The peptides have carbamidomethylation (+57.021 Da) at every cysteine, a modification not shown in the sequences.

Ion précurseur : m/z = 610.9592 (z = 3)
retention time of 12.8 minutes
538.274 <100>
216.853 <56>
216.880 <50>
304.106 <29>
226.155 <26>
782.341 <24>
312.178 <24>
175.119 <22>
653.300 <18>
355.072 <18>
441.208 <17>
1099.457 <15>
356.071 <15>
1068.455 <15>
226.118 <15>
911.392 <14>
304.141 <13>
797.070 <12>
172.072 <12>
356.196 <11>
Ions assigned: 175.119 y1 | 226.118 int. PQ | 226.155 b2 | 312.178 y2 | 538.274 y4 | 653.300 y5 | 782.341 y6 | 911.392 y7 | 1099.457 y9
Possible identities:
* KPPPSPQSTEEDPEHR 0.99
PTMs: none
Molecular formula: C77H119N23O29
Precursor mass error: +0.7 ppm
Matched intensity: 51%
Protein match: Protein OS-9 (OS9, Q3MHX6)
Precursor neutral mass: 1829.856 Da
Residues the ladder does not order: K1-P2, P3-Q7, S8-T9, P13-E14

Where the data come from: Organism: Bos taurus. Conditions of this sample: material: anterior pituitary; treatment: high plane of nutrition; time: 21 weeks of age. Protease: trypsin. These are HCD spectra acquired on Q Exactive HF.